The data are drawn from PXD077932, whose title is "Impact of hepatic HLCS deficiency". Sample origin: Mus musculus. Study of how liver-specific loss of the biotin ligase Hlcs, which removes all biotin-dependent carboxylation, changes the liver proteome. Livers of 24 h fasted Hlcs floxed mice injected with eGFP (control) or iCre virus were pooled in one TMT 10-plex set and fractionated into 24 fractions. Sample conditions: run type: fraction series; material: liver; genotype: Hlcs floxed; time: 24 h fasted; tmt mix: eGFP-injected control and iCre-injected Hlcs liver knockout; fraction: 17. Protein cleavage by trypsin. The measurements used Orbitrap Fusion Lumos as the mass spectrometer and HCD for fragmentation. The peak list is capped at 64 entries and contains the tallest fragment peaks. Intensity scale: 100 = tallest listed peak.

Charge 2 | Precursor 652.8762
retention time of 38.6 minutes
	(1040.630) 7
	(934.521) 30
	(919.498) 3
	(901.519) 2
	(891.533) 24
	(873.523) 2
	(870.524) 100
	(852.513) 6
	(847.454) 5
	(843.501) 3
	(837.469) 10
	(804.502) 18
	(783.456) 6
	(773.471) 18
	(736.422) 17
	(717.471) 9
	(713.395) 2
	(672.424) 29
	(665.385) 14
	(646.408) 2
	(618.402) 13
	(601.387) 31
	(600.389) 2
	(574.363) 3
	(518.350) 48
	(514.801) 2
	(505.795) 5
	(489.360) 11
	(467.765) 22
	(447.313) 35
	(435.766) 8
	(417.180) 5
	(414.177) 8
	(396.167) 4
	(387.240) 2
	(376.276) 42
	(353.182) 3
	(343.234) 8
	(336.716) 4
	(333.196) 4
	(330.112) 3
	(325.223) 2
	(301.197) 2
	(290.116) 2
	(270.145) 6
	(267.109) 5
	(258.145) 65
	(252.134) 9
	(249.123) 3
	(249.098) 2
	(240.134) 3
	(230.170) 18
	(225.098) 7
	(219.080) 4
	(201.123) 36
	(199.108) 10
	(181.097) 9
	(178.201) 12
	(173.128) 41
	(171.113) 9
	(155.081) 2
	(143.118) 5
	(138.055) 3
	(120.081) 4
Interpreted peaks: y1 +K[TMT6plex] 376.276; y2 +A 447.313; y3 +A 518.350; y4 +M[Oxidation] 665.385; y5 +A 736.422; y6 +T 837.469; y7 +P 934.521; y7^2 467.765; b2 +TV 201.123; b3 +G 258.145; y4-CH4SO 601.387; y5-CH4SO 672.424; y6-CH4SO 773.471; y7-CH4SO 870.524; y7-CH4SO^2 435.766; y9-CH4SO 1040.630; b3-H2O 240.134; a2 173.128; int(GL-CO) 143.118; int(GL) 171.113; int(PT-H2O) 181.097; int(PT) 199.108; int(AM[Oxidation]) 219.080; int(PTA-H2O) 252.134; int(PTA) 270.145; int(AM[Oxidation]A) 290.116; int(PTAM[Oxidation]) 417.180; intact tag 230.170
Matches:
  TVGLPTAM[Oxidation]AAK[TMT6plex] | very high, 99%
Modified residues: oxidation on M8 and a TMT 6/10/11-plex tag on K11
Chemical formula: C54[13C]4H102N13[15N]O17S
Calculated mass: 1303.7373 Da
Explained intensity: 76%
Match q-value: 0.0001
Protein's organism: Mus musculus
Observed mass: 1303.738 Da
Residues whose order the peaks leave open: T1-V2